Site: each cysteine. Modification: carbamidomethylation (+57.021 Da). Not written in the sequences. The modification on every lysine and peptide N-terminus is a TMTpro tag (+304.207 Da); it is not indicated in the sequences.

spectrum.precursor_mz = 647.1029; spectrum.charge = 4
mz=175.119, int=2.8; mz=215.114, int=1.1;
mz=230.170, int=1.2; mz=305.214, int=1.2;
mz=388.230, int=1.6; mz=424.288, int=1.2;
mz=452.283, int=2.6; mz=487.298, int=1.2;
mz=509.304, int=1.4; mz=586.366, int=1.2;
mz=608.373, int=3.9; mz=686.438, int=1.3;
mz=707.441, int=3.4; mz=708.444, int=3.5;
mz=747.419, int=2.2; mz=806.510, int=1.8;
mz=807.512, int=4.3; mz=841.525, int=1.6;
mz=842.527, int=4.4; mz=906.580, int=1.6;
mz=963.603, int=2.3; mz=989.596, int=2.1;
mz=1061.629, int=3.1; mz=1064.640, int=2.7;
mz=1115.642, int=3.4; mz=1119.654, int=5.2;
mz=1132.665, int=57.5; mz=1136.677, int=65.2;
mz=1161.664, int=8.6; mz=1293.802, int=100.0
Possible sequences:
- VDIDVPNVDAQGPELHMK 60%
- EITRTTLHQTGRDLGQMPAR 5%
Marked peaks for the leading candidate:
305.21,tag ion
747.42,b4
1115.64,y7
Looks chimeric with: FGVVVVGVGR (2+), giving y1 175.12, y4 388.23, y5 487.30, b2 509.30, y6 586.37, b3 608.37, b4 707.44, b5 806.51, y9 841.53

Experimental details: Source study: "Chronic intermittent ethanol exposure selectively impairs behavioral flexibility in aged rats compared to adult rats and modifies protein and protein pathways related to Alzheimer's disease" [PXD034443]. The biological material was derived from Rattus norvegicus. Recorded for this sample: material: hippocampus; time: aged (70 weeks old at start); tmt mix: ethanol gavage and water gavage rats; fraction: 20. The peptides come from proteins digested with trypsin. Which instrument? Q Exactive HF.